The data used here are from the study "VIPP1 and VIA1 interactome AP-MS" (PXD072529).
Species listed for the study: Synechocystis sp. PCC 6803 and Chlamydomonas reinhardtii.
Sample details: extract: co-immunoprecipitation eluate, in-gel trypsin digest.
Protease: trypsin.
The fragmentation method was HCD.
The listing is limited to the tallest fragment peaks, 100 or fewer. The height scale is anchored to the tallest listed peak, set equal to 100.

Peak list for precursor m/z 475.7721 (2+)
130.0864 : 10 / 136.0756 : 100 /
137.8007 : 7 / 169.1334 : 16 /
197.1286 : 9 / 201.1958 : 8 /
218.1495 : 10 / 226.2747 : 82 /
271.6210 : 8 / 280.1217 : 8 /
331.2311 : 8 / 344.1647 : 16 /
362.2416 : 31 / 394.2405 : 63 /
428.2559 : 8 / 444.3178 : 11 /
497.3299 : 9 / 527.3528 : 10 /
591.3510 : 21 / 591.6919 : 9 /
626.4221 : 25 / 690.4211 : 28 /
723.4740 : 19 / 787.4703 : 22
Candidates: {"YPVM(ox)LLAK": "99%"}
Chemical formula: C45H75N9O11S | Bond coverage: 6 of 7 | From protein: Adenosine kinase (CHLRE_03g204601v5, A0A2K3DZ72) | Location: 197-204 | Species: Chlamydomonas reinhardtii | Neutral mass: 949.530 Da | Order not shown by the fragments: A7-K8
Identified fragments: 136.08 [imm(Y)], 394.24 [y7²⁺], 362.24 [y7-CH4SO²⁺], 690.42 [y6], 626.42 [y6-CH4SO], 787.47 [y7], 591.35 [y5], 723.47 [y7-CH4SO], 344.16 [int PVM(ox)], 169.13 [int PV-CO], 444.32 [y4], 527.35 [y5-CH4SO], 130.09 [y1-NH3], 218.15 [y2], 197.13 [int PV], 331.23 [y3]